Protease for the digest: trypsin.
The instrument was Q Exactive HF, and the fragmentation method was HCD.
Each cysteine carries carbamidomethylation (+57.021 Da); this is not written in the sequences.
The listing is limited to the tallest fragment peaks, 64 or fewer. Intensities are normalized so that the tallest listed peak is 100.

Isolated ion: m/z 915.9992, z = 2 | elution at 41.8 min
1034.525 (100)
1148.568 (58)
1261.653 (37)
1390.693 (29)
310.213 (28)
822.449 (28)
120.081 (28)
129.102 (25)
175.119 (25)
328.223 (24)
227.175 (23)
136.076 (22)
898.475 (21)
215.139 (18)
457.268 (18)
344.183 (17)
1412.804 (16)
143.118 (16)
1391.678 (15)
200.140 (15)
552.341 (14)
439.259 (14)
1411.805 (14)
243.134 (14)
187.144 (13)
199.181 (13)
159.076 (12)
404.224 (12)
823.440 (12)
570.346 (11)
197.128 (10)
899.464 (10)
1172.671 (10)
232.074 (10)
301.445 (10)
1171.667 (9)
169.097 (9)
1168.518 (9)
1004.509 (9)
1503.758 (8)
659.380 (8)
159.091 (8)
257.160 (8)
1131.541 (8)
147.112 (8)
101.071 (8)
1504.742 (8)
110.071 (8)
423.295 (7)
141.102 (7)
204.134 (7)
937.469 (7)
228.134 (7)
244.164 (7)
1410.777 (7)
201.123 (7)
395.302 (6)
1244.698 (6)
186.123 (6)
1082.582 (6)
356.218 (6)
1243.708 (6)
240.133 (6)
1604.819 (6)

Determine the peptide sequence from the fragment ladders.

The precursor appears at m/z 915.9992 with charge 2+; its neutral mass is 1829.984 Da.

y series from the C-terminal end, starting value H2O + H+ (19.018):
y1 175.119: +156.101 = R
y3 404.224: +229.105 = a gap consistent with Q + T
y ion 659.380: +255.156 = a gap consistent with R + V
y ion 822.449: +163.069 = Y
y ion 937.469: +115.020 = D
y ion 1034.525: +97.056 = P
y ion 1148.568: +114.043 = N
y ion 1261.653: +113.085 = L/I
y ion 1390.693: +129.040 = E
y ion 1503.758: +113.065 = L/I
y ion 1604.819: +101.061 = T
Going from the last y ion to the whole peptide (MH+): 226.17 = tentatively L/I + L/I

b series, N-terminal end first, starting from the mass of a proton (1.007):
b2 227.175: +226.168 = tentatively L/I + L/I
b3 328.223: +101.048 = T
b5 570.346: +242.123 = a gap consistent with E + L/I, or K + N

These steps get as far as (226.168 Da)TLELNPDY(255.156 Da)(229.105 Da)R, leaving the gaps open. Each L may be isoleucine.

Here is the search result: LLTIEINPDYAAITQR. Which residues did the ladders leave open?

226.168 = LL (calculated 226.168)
255.156 = AAI (calculated 255.158)
229.105 = TQ (calculated 229.106)
Total: 1829.989 Da calculated, 1829.984 Da from the precursor.

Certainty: very high
Peak annotations:
- 101.07: immonium Q
- 136.08: immonium Y
- 175.12: y1
- 187.14: internal-LT-28
- 197.13: internal-LT-18
- 199.18: a2
- 200.14: internal-IN-28
- 215.14: internal-LT
- 227.18: b2
- 228.13: internal-IN
- 243.13: internal-IE
- 310.21: b3-18
- 328.22: b3
- 344.18: internal-TIE
- 356.22: internal-IEI
- 404.22: y3
- 423.30: b4-18
- 457.27: internal-LTIE
- 552.34: b5-18
- 570.35: b5
- 659.38: y6
- 822.45: y7
- 937.47: y8
- 1034.53: y9
- 1131.54: y10-17
- 1148.57: y10
- 1261.65: y11
- 1390.69: y12
- 1503.76: y13
- 1604.82: y14